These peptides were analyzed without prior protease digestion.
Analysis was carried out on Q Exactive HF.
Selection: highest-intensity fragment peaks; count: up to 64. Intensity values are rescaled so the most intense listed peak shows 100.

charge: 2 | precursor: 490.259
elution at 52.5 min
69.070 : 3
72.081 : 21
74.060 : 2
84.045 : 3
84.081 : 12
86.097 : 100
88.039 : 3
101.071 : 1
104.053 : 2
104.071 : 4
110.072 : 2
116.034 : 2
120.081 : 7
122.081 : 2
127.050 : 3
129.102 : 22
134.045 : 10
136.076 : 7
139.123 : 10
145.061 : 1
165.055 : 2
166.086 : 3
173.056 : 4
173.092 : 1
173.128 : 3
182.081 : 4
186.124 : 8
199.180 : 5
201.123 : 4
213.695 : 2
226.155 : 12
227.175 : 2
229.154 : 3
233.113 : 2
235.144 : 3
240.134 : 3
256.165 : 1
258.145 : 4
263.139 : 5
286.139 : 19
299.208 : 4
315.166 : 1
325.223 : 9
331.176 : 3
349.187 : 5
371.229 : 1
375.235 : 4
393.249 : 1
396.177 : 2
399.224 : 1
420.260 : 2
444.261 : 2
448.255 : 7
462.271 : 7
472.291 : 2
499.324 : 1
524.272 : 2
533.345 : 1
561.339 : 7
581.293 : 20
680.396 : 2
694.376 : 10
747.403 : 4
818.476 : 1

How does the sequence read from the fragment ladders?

Given a precursor m/z of 490.259 and a charge of 2+, the neutral mass equals 978.503 Da.

Take water plus a proton (19.018) as the start and read the y series from the C-terminus:
y1 134.045: +115.027 = D
y2 233.113: +99.068 = V
y3 396.177: +163.064 = Y
y4 524.272: +128.095 = K
y5 581.293: +57.021 = G
y6 694.376: +113.083 = L/I
Whole peptide (MH+) minus the last y ion: 285.13 = possibly E + R, or V + W

Here is the b series, read from the N-terminus and starting from a proton (1.007):
b2 173.056: +172.049 = possibly D + G
b3 286.139: +113.083 = L/I
b4 399.224: +113.085 = L/I
b(n) 747.403: +348.179 = an unresolved gap
Taking water and the last b ion from MH+ leaves 214.10 = possibly D + V

Combined: [172.049]LLGKYVD. These steps give only the mass of each gap. Read L as L or I.

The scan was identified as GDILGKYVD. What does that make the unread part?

GD weighs 172.048, for the gap of 172.049.
Calculated mass 978.502 Da; observed 978.503 Da.

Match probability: 0.99
Peak labels: 86.097 (imm(L/I)); 72.081 (imm(V)); 581.293 (y5); 286.139 (b3); 84.081 (imm(K-NH3)); 694.376 (y6); 134.045 (y1); 186.124 (internal GK); 448.255 (internal GKYV); 136.076 (imm(Y)); 462.271 (internal LGKY); 263.139 (internal YV); 349.187 (internal GKY); 199.180 (internal IL-CO); 258.145 (a3); 747.403 (b7); 299.208 (internal LGK); 173.056 (b2); 235.144 (internal YV-CO); 88.039 (imm(D)); 396.177 (y3); 227.175 (internal IL); 233.113 (y2); 116.034 (y1-H2O); 524.272 (y4); 145.061 (a2); 399.224 (b4); 371.229 (a4)